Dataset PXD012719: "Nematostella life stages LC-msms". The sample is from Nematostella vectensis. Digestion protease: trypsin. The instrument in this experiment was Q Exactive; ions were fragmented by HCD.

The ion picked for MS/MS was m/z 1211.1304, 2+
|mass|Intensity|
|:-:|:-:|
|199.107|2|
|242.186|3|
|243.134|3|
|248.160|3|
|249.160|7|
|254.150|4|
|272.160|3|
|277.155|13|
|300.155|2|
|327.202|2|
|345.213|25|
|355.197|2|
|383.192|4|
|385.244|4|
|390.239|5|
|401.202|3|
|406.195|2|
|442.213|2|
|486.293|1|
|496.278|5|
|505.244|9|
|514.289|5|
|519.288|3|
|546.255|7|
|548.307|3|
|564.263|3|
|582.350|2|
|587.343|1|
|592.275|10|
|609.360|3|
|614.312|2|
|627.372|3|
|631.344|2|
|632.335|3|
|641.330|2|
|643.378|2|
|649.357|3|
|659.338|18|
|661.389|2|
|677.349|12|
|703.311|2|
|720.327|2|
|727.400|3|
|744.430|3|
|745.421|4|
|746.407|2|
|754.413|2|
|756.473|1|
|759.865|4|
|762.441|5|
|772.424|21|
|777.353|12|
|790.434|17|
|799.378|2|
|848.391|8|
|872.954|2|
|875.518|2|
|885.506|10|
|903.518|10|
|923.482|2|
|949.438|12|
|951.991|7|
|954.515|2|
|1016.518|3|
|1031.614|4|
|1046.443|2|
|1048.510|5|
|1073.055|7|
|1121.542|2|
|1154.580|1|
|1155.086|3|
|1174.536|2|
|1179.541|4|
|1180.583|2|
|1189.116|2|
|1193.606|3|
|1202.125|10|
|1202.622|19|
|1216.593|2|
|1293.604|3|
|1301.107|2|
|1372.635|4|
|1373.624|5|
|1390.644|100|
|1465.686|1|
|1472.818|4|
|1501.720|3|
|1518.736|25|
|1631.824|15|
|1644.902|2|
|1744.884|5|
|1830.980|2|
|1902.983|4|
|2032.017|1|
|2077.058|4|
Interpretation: IYLEGTLLKPNMVTAGQSC[+57.0215]PTK
Reliability: 0.99
Chemical formula: C106H177N27O33S2 | Monoisotopic mass: 2420.2444 Da | Matched intensity: 83% | From protein: Fructose-bisphosphate aldolase (NEMVEDRAFT_v1g244812, A7SF13) | Precursor neutral mass: 2420.246 Da | Termini: one end was not made by the enzyme
Ion assignments:
- y13, 1390.644
- y14, 1518.736
- y3, 345.213
- b7-18, 772.424
- precursor-17^2, 1202.622
- b6-18, 659.338
- b7, 790.434
- y15, 1631.824
- b2, 277.155
- y9, 949.438
- b6, 677.349
- y7, 777.353
- b8-18, 885.506
- b8, 903.518
- precursor-18^2, 1202.125
- y5, 592.275
- y4, 505.244
- y8, 848.391
- y18^2, 951.991
- y20^2, 1073.055
- a2, 249.160
- a7, 762.441
- y10, 1048.510
- b3, 390.239
- y13-17, 1373.624
- y18, 1902.983
- y13-18, 1372.635
- y14^2, 759.865
- b9, 1031.614
- b19, 2077.058
- GTL-18 internal, 254.150
- GTLL internal, 385.244
- y11, 1179.541
- b13, 1472.818
- a6, 649.357
- y19^2, 1016.518
- y12, 1293.604
- GTL internal, 272.160
- LEGT internal, 401.202
- LK internal, 242.186
- y14-17, 1501.720
- LE internal, 243.134
- y21^2 isotope, 1155.086
- y2, 248.160
- y6, 720.327
- PT internal, 199.107
- y17^2, 923.482
- y3-18, 327.202
- a8, 875.518
- b15, 1644.902
- YLE internal, 406.195
- y16^2, 872.954
- LEG internal, 300.155
- PNMV internal, 442.213
- y6-17, 703.311
- y19, 2032.017
- y21^2, 1154.580